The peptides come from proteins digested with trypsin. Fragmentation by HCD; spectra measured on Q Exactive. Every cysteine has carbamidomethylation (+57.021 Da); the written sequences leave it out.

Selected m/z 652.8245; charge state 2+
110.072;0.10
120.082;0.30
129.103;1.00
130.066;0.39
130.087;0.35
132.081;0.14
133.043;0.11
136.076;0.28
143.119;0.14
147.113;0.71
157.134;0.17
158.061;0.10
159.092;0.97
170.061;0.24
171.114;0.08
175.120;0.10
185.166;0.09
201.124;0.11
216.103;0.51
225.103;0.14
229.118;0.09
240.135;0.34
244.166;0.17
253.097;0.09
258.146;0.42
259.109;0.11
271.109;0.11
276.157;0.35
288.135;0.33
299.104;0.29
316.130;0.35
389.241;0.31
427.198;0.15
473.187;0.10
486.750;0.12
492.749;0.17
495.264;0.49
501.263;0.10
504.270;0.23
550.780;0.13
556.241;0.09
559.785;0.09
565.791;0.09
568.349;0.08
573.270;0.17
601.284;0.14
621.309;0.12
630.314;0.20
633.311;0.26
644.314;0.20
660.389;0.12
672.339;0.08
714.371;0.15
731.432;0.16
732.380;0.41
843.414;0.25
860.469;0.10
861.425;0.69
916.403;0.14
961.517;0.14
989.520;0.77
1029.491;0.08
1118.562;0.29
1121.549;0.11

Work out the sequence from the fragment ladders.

The precursor at m/z 652.8245, charge 2+, has a neutral mass of 1303.634 Da.

y series (read from the C-terminus; start 19.018, water plus a proton):
y1 147.113: +128.095 = K
y2 276.157: +129.044 = E
y3 389.241: +113.084 = L/I
y4 504.270: +115.029 = D
y5 633.311: +129.041 = E
y6 732.380: +99.069 = V
y7 861.425: +129.045 = E
y8 989.520: +128.095 = K
y9 1118.562: +129.042 = E
Whole peptide (MH+) minus the last y ion: 186.08 = W

b series, read from the N-terminus, starting from a proton (1.007):
b2 316.130: +315.123 = possibly E + W (order not shown)
b4 573.270: +257.140 = possibly E + K, or R + T (order not shown)
b5 672.339: +99.069 = V
b7 916.403: +244.064 = possibly D + E (order not shown)
b8 1029.491: +113.088 = L/I
From the final b ion to the whole peptide (MH+ minus water): 257.14 = possibly E + K, or R + T (order not shown)

Answer: the peptide is WEKEVEDIEK, with calculated mass 1303.630 Da. The masses do not tell L from I, so that choice is not read from the ladders.

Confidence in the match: 0.99
Peak identities: y1-H2O 129.10; y1-NH3 130.09; y1 147.11; imm(W) 159.09; internal EV-CO 201.12; internal EV 229.12; y2-H2O 258.15; y2 276.16; a2 288.14; b2 316.13; y3 389.24; b3-NH3 427.20; internal EVED 473.19; y8-NH3^2+ 486.75; y8^2+ 495.26; y4 504.27; y9-H2O^2+ 550.78; b4-NH3 556.24; y9^2+ 559.79; b4 573.27; y5 633.31; parent-NH3^2+ 644.31; b5 672.34; y6-H2O 714.37; y6 732.38; y7-H2O 843.41; y7 861.43; b7 916.40; y8 989.52; b8 1029.49; y9 1118.56